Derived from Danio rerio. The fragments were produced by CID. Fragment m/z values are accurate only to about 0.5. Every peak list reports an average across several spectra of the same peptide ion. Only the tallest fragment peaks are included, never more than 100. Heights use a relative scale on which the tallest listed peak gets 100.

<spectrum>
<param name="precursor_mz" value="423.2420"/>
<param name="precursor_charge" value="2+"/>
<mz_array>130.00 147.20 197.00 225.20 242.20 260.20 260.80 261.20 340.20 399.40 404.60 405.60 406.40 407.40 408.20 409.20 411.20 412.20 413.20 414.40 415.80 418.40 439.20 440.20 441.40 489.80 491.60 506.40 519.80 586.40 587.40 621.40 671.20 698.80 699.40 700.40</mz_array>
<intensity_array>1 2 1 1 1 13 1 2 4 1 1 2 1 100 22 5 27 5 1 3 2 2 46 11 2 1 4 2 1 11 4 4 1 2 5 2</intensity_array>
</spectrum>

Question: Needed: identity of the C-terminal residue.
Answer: Lysine, i.e. K.

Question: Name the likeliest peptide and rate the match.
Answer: Q(pyro)LDVFIK (99%)

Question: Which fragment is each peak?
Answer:
m/z 147.20: y1
m/z 260.20: y2
m/z 340.20: b3
m/z 407.40: y3
m/z 408.20: y3 isotope
m/z 411.20: a4
m/z 414.40: precursor-H2O++
m/z 439.20: b4
m/z 440.20: b4 isotope
m/z 506.40: y4
m/z 586.40: b5
m/z 587.40: b5 isotope
m/z 621.40: y5
m/z 699.40: b6
m/z 700.40: b6 isotope